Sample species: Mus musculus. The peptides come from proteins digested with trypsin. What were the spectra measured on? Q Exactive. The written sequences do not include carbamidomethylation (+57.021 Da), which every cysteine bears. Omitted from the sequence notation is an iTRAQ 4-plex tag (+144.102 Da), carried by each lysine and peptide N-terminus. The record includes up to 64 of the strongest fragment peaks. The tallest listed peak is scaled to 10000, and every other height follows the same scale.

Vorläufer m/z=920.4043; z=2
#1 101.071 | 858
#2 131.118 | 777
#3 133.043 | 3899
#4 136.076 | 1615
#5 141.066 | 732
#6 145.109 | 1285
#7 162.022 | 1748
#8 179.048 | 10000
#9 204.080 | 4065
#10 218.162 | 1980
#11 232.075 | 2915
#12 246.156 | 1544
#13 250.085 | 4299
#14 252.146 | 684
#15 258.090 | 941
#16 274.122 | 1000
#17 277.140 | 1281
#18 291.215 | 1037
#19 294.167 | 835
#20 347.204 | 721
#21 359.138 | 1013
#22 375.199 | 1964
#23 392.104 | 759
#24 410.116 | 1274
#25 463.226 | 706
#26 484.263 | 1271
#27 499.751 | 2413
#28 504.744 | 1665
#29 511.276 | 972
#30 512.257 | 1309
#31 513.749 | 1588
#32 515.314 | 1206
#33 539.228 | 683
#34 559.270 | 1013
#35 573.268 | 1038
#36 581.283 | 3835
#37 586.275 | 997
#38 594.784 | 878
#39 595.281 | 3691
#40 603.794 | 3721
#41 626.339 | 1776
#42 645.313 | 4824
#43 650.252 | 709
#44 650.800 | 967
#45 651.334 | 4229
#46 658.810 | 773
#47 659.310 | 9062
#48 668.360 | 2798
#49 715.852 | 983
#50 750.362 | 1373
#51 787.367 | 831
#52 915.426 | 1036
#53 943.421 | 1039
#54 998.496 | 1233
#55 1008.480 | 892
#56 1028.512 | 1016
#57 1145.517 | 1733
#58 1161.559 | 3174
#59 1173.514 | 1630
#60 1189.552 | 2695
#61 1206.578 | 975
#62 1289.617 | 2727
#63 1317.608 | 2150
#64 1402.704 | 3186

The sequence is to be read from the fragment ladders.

Given a precursor m/z of 920.4043 and a charge of 2+, the neutral mass equals 1838.794 Da.

The y series is read from the C-terminus and starts from water plus a proton (19.018):
y1 179.048: +160.030 = C(+57.02)
y2 250.085: +71.037 = A
y3 410.116: +160.031 = C(+57.02)
Difference between MH+ and the last y ion: 1429.69 = a stretch of undetermined residues

Starting from a proton (1.007), the b series reads from the N-terminus:
b1 246.156: +245.149 = T with the terminal +144.10
b2 375.199: +129.043 = E
b3 512.257: +137.058 = H
b4 668.360: +156.103 = R
b 1189.552: +521.192 = a stretch of undetermined residues
b 1317.608: +128.056 = Q

Between the cleavages of b 1317.608 and y 410.116, by the precursor mass: 113.08 = L/I

Reading, N- to C-terminus: TEHR[521.192 Da]QLCAC (unresolved stretches are given as masses). Any L could be I.

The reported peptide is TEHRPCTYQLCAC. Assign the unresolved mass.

- PC[+57.0215]TY: calculated 521.194, observed 521.192
Calculated mass 1838.798 Da; observed 1838.794 Da.

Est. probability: 99%
Fragment annotation: 179.048 (y(1)), 250.085 (y(2)), 410.116 (y(3)), 246.156 (b(1)), 375.199 (b(2)), 512.257 (b(3)), 668.360 (b(4)), 463.226 (b(6)^2+), 513.749 (b(7)^2+), 1189.552 (b(8)), 595.281 (b(8)^2+), 1317.608 (b(9)), 659.310 (b(9)^2+), 715.852 (b(10)^2+), 232.075 (y(2)-H2O), 392.104 (y(3)-H2O), 651.334 (b(4)-NH3), 1008.480 (b(7)-H2O), 504.744 (b(7)-H2O^2+), 586.275 (b(8)-H2O^2+), 650.800 (b(9)-NH3^2+), 218.162 (a(1)), 347.204 (a(2)), 484.263 (a(3)), 1161.559 (a(8)), 1289.617 (a(9)), 258.090 (internal-PC), 274.122 (internal-LC), 294.167 (internal-HR), 359.138 (internal-PCT), 101.071 (imm(Q)), 133.043 (imm(C(cam))), 136.076 (imm(Y)), 145.109 (whole tag)